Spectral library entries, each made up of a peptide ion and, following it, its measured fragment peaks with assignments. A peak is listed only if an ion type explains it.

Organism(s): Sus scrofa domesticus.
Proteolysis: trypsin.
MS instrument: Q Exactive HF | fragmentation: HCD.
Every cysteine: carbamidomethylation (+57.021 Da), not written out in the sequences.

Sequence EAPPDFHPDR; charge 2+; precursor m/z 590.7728
490.732 (1000) (y8++), 442.207 (609) (y7++), 883.407 (602) (y7), 175.119 (450) (y1), 387.198 (367) (y3),
671.327 (305) (y5), 110.071 (216) (imm(H)), 173.093 (208) (a2), 786.357 (185) (y6), 524.255 (164) (y4),
120.081 (141) (imm(F)), 594.269 (131) (internal-PPDFH), 497.216 (112) (internal-PDFH), 336.164 (100) (y5++)
Est. probability: 0.99

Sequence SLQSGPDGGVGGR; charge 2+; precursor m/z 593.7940
858.411 (1000) (y10), 173.128 (692) (a2), 502.272 (655) (y6), 714.345 (552) (y8), 771.372 (543) (y9),
101.071 (478) (imm(Q)), 484.729 (360) (y11-H2O++), 175.119 (331) (y1), 201.124 (222) (b2), 329.186 (207) (b3),
986.464 (164) (y11)
Est. probability: 0.99

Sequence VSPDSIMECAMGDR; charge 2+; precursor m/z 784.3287
969.357 (1000) (y8), 838.311 (490) (y7), 300.119 (474) (internal-SPD), 1169.484 (340) (y10), 1284.507 (305) (y11),
709.271 (300) (y6), 175.119 (286) (y1), 691.278 (209) (y12++), 1082.431 (178) (y9)
Est. probability: 0.99